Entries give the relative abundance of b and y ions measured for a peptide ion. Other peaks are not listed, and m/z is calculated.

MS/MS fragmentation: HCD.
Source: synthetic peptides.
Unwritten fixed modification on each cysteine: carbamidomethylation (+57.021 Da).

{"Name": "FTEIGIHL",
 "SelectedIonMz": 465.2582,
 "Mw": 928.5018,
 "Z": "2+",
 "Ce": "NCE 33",
 "mz": [249.123,269.161,382.245,439.266,552.350,681.393,782.441],
 "rel_int": [0.250,1.000,0.090,0.400,0.430,0.580,0.480],
 "ion": ["b2","y2","y3","y4","y5","y6","y7"]}

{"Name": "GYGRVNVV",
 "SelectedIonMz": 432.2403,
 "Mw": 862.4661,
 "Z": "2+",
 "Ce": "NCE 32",
 "mz": [118.086,217.155,221.092,324.167,331.198,373.701,434.215,533.283,586.367,643.389,647.326,746.394],
 "rel_int": [0.340,0.080,0.050,0.030,0.070,0.020,0.130,0.080,0.020,0.850,1.000,0.270],
 "ion": ["y1","y2","b2","b6²⁺","y3","b7²⁺","b4","b5","y5","y6","b6","b7"]}

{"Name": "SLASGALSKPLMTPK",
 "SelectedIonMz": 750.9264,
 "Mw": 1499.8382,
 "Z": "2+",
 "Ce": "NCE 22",
 "mz": [147.113,201.123,244.166,272.160,345.213,416.214,487.251,571.834,600.335,615.350,650.868,686.391,687.367,814.486,815.462,901.518,1014.602,1085.639,1142.660,1156.639,1229.692,1257.687,1300.729],
 "rel_int": [0.120,0.180,0.920,0.230,0.250,0.100,0.380,0.210,0.180,0.780,1.000,0.510,0.290,0.290,0.180,0.850,0.410,0.130,0.270,0.230,0.220,0.620,0.200],
 "ion": ["y1","b2","y2","b3","y3","b5","b6","y11²⁺","b7","y12²⁺","y13²⁺","y6","b8","y7","b9","y8","y9","y10","y11","b12","y12","b13","y13"]}

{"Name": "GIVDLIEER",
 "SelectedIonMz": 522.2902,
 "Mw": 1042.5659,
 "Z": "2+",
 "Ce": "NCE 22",
 "mz": [171.113,175.119,270.181,304.162,330.190,385.208,433.204,437.237,493.779,498.292,546.288,611.376,659.372,740.419,774.399,869.461,873.468],
 "rel_int": [0.560,0.040,0.270,0.100,0.030,0.160,0.400,0.570,0.010,0.240,0.610,0.090,0.340,0.020,1.000,0.010,0.870],
 "ion": ["b2","y1","b3","y2","y5²⁺","b4","y3","y7²⁺","y8²⁺","b5","y4","b6","y5","b7","y6","b8","y7"]}